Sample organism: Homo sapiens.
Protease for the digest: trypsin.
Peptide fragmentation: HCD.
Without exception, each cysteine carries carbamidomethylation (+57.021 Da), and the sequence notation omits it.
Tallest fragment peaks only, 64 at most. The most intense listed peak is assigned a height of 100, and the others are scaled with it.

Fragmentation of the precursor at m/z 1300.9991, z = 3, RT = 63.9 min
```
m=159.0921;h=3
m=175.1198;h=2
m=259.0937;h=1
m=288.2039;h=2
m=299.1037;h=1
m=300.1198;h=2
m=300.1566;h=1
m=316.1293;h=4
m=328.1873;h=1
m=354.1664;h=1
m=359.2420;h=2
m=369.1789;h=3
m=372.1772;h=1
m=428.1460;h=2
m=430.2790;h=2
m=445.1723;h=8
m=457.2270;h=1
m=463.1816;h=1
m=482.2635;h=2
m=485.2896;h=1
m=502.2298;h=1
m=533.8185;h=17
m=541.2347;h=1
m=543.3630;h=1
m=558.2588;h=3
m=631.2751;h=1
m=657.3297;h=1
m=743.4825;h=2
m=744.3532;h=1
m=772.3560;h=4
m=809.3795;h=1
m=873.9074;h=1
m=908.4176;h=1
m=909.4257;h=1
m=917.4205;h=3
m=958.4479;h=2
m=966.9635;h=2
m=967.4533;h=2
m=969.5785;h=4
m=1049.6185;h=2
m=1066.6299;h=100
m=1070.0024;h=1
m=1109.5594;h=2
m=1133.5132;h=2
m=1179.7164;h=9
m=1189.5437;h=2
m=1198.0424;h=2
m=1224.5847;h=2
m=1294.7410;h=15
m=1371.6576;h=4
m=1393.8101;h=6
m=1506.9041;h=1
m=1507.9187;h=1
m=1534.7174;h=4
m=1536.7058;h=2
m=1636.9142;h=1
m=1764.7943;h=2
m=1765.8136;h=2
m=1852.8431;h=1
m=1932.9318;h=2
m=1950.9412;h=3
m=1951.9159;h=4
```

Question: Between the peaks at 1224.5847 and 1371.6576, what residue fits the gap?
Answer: The difference is 147.0729, which corresponds to phenylalanine (F), residue mass 147.0684.

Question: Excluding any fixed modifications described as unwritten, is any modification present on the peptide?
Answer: None to report.

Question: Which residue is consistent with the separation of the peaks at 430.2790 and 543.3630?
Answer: That is a gap of 113.0840, so it matches leucine or isoleucine (L/I) (residue mass 113.0841).

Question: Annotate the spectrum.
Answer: 175.1198 y1, 288.2039 y2, 359.2420 y3, 430.2790 y4, 543.3630 y5, 743.4825 y7, 969.5785 y9, 485.2896 y9^2, 1066.6299 y10, 533.8185 y10^2, 1179.7164 y11, 1294.7410 y12, 1393.8101 y13, 1506.9041 y14, 300.1566 b3, 1109.5594 b11, 1224.5847 b12, 1371.6576 b13, 1534.7174 b14, 1764.7943 b16, 1133.5132 b20^2, 1198.0424 b21^2, 369.1789 b4-H2O, 482.2635 b5-H2O, 809.3795 b15-H2O^2, 873.9074 b16-H2O^2, 917.4205 b17-H2O^2, 966.9635 b18-H2O^2, 967.4533 b18-NH3^2, 1189.5437 b21-NH3^2, 259.0937 internal EE, 316.1293 internal WE, 328.1873 internal LVD, 354.1664 internal EEL-H2O, 372.1772 internal EEL, 445.1723 internal WEE, 502.2298 internal ESVW, 541.2347 internal FYTE, 558.2588 internal WEEL, 159.0921 imm W, 1507.9187 y14+i

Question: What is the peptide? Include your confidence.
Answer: DALSISNAHTVDFYTESVWEELVDLPPETVLAALR
ID confidence: almost certain

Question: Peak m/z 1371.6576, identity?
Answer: Peak m/z 1371.6576 -> b13: the first 13 residues (DALSISNAHTVDF), charge 1+.

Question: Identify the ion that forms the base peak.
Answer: Identity of m/z 1066.6299: y10 - the last 10 residues (PPETVLAALR), charge 1+.

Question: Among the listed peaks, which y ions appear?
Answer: y1, y2, y3, y4, y5, y7, y9, y10, y11, y12, y13 and y14.